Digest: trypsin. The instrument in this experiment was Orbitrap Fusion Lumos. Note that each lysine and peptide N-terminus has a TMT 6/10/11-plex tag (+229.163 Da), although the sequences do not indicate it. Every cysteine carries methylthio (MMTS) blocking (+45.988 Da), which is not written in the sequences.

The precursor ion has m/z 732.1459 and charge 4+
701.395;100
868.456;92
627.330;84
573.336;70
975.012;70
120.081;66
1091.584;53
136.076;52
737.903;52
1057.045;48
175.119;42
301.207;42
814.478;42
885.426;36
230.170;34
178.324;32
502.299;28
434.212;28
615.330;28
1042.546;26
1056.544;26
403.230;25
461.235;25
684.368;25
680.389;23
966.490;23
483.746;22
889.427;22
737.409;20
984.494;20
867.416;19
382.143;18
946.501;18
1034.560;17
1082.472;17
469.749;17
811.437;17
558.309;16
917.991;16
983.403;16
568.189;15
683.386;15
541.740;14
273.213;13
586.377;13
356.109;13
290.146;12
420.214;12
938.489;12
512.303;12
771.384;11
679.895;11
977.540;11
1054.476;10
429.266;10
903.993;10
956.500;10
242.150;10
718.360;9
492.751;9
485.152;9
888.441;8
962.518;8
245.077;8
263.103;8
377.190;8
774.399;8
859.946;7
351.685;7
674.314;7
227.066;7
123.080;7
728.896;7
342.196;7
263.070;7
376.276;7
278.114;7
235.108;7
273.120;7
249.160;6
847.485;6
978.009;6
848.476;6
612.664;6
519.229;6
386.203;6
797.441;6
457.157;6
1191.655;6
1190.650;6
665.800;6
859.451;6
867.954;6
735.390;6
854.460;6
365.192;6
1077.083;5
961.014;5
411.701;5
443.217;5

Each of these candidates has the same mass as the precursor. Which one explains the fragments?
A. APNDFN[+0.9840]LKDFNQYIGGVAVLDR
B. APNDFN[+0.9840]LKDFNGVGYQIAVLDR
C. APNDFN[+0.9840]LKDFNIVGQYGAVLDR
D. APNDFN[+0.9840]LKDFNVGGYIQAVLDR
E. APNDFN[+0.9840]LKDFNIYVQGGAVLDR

The answer is D, APNDFN[+0.9840]LKDFNVGGYIQAVLDR.

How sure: very likely
Annotated peaks:
y1: 175.119
y2: 290.146
y3: 403.230
y4: 502.299
y5: 573.336
y6: 701.395
y7: 814.478
y8: 977.540
y9: 1034.560
y10: 1091.584
y11: 1190.650
b1: 301.207
b3: 512.303
b4: 627.330
b5: 774.399
b6: 889.427
b8^2+: 680.389
b9^2+: 737.903
b10^2+: 811.437
b11^2+: 868.456
b12^2+: 917.991
b13^2+: 946.501
b14^2+: 975.012
b15^2+: 1056.544
y2-17: 273.120
y3-17: 386.203
y6-18: 683.386
y6-17: 684.368
y6-18^2+: 342.196
b7-18: 984.494
b9-18^2+: 728.896
b11-18^2+: 859.451
b11-17^2+: 859.946
a1: 273.213
internal-DF-28: 235.108
internal-IQ: 242.150
internal-DF: 263.103
internal-GGY: 278.114
internal-N[+0.9840]LK: 586.377
immonium F: 120.081
immonium Y: 136.076
cleaved tag: 230.170
b15^2+ 13C: 1057.045
y11 13C: 1191.655